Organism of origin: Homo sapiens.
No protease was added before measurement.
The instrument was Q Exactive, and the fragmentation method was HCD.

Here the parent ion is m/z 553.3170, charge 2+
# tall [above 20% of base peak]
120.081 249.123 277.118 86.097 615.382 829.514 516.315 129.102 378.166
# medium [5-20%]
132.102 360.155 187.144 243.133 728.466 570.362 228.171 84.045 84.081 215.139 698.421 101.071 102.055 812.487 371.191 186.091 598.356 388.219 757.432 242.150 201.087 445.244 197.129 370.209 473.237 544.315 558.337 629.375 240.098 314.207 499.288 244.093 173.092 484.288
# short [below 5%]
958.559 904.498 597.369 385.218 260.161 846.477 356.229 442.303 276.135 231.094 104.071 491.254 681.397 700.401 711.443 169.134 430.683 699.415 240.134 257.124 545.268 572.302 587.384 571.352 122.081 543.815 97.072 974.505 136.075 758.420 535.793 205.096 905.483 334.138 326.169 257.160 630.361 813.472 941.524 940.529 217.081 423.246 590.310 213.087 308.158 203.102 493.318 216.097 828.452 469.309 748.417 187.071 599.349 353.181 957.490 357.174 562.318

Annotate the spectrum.
E-H2O immonium = 84.045; K-NH3 immonium = 84.081; L/I immonium = 86.097; Q immonium = 101.071; E immonium = 102.055; F immonium = 120.081; y1 = 132.102; int(TI-CO) = 187.144; int(TI-H2O) = 197.129; int(TI) = 215.139; int(VK) = 228.171; y2-H2O = 242.150; y2-NH3 = 243.133; a2 = 249.123; int(QQ) = 257.124; int(KQ) = 257.160; y2 = 260.161; b2 = 277.118; int(TIV) = 314.207; int(VKQ) = 356.229; b3-H2O = 360.155; y3-H2O = 370.209; y3-NH3 = 371.191; b3 = 378.166; int(KQQ) = 385.218; y3 = 388.219; int(TIVK) = 442.303; b4-H2O = 473.237; int(VKQQ) = 484.288; b4 = 491.254; y4-NH3 = 499.288; y4 = 516.315; precursor-H2O 2+ = 544.315; b5-H2O = 572.302; y5-NH3 = 598.356; y5 = 615.382; b6-H2O = 700.401; y6-NH3 = 711.443; y6 = 728.466; y7-NH3 = 812.487; y7 = 829.514; b7 = 846.477; y8-NH3 = 941.524; y8 = 958.559

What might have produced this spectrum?
FETIVKQQI, probability 99%

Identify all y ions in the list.
y1, y2, y3, y4, y5, y6, y7 and y8.

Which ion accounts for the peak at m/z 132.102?
mz=132.102; ion=y1; description=the last residue (I), charge 1+